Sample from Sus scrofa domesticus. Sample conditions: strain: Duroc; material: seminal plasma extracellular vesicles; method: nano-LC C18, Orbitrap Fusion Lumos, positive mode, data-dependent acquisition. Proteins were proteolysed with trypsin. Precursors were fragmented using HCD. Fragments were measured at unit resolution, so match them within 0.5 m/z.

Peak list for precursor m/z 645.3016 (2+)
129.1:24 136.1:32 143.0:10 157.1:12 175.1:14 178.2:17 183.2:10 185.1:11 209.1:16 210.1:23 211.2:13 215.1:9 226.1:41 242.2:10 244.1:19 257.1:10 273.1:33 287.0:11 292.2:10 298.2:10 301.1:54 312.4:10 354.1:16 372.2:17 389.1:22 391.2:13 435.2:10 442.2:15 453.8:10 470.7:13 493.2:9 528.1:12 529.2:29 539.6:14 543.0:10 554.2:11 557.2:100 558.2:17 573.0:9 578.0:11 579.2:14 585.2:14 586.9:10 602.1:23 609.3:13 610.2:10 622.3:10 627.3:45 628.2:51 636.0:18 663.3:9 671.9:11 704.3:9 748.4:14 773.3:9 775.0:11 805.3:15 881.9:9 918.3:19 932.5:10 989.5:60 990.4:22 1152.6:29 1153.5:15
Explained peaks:
175.1 y1
748.4 y5
805.3 y6
918.3 y7
989.5 y8
1152.6 y9
301.1 b2
372.2 b3
157.1 y1-H2O
354.1 b3-H2O
273.1 a2
136.1 imm(Y)
990.4 y8 13C
1153.5 y9 13C
Peptide call: HYAIGEEWER
Posterior probability: 0.99
Not ruled out: none in contention
Formula: C58H80N16O18
Monoisotopic mass: 1288.5836 Da
Matched intensity: 30%